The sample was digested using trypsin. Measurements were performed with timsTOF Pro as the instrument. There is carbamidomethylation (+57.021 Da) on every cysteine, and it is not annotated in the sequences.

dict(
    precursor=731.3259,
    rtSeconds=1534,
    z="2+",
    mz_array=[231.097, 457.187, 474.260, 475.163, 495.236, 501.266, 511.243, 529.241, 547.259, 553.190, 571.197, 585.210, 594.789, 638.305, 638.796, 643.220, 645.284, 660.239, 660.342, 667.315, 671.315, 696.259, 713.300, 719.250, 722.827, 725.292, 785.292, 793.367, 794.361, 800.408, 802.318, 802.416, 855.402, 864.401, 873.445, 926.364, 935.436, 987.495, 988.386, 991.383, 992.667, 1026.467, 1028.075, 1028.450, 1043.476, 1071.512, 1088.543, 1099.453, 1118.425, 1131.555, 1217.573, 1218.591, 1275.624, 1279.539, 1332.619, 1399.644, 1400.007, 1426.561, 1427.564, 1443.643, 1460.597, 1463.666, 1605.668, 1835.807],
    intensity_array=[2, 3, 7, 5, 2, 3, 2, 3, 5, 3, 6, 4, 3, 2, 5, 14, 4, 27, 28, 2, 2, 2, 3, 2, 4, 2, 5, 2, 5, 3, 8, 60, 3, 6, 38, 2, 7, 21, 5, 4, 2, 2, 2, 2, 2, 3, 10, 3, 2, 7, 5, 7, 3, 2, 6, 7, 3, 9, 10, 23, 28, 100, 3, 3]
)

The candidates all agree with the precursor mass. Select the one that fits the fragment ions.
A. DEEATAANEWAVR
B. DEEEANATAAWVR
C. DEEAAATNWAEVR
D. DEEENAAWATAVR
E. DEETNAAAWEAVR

E; DEETNAAAWEAVR. Matched b and y fragment ions: 4 for A, 2 for B, 6 for C, 2 for D and 11 for E.

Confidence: confident, 99%
Ions assigned: y(4) 474.260 | y(5) 660.342 | y(7) 802.416 | y(8) 873.445 | y(9) 987.495 | y(10) 1088.543 | y(11) 1217.573 | b(4) 475.163 | b(6) 660.239 | b(8) 802.318 | b(9) 988.386 | y(10)-NH3 1071.512 | b(5)-H2O 571.197 | b(6)-NH3 643.220 | b(8)-NH3 785.292 | parent-NH3(2+) 722.827 | internal-ET 231.097